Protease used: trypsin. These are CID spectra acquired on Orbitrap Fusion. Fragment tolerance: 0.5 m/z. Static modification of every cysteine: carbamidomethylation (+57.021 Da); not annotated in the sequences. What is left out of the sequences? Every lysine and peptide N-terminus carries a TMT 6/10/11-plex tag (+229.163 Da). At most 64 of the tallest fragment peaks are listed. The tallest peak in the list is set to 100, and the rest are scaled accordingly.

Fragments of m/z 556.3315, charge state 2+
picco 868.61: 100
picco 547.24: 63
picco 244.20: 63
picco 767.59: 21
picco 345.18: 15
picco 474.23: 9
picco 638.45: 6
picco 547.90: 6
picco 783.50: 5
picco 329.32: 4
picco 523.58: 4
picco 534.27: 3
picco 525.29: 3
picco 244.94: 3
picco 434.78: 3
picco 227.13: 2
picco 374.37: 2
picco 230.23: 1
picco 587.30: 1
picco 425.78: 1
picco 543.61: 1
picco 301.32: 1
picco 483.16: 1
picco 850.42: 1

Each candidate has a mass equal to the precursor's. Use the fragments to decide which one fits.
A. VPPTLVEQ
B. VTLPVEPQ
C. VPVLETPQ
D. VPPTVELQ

Candidate C.

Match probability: 99%
Peak assignments:
mz,ion
227.13,y2-NH3
244.20,y2
301.32,a1
329.32,b1
345.18,y3
474.23,y4
525.29,b3
547.24,precursor-H2O++
638.45,b4
767.59,b5
783.50,y7
868.61,b6